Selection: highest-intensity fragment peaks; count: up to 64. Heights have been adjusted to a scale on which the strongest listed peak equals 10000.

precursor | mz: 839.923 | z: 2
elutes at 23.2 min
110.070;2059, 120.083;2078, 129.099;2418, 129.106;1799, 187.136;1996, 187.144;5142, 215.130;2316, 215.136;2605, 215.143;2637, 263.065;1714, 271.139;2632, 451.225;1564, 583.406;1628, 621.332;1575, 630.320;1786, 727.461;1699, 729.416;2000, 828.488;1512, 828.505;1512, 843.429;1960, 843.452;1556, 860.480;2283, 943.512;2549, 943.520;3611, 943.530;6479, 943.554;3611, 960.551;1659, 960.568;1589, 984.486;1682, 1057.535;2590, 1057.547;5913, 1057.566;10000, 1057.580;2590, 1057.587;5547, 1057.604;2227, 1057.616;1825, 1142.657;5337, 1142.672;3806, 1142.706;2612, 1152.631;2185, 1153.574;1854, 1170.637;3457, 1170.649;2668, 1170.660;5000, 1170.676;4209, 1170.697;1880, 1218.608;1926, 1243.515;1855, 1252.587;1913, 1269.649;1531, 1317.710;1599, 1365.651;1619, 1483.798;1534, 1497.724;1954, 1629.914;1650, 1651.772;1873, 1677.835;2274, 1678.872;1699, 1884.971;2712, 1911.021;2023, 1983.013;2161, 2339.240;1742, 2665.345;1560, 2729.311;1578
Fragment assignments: 1252.587 (y11), 1365.651 (y12 +L), 215.136 (b2 +TI), 583.406 (b5 +VLR), 727.461 (b7 +GS), 828.488 (b8 +T), 943.520 (b9 +D), 1057.566 (b10 +N), 1170.649 (b11 +L), 1317.710 (b12 +M(ox)), 1152.631 (b11-H2O), 187.144 (a2), 1142.657 (a11)
Suggested sequence: TIVLRGSTDNLM(ox)DDI [99%]
Elemental formula: C69H119N19O27S; Monoisotopic mass: 1677.8244 Da; Share of listed intensity explained: 25%; Cleavages seen: 10 of 14; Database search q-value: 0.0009; Observed mass: 1677.831 Da; Residues the ladder does not order: T1-I2, G6-S7, D13-I15

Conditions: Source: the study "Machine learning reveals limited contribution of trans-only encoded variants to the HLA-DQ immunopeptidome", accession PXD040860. Source species: Homo sapiens. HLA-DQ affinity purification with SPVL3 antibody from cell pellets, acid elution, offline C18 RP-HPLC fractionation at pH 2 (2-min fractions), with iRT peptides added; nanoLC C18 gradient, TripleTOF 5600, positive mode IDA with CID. Sample conditions: run type: fraction series; strain: IHW09063; material: HLA-homozygous B lymphoblastoid cells; medium: RPMI with 15% fetal bovine serum and sodium pyruvate; extract: HLA-DQ-bound peptides (SPVL3 antibody affinity eluate); fraction: RP-HPLC fraction 23. Peptides analyzed as is, no protease digest. Instrument of acquisition: TripleTOF 5600.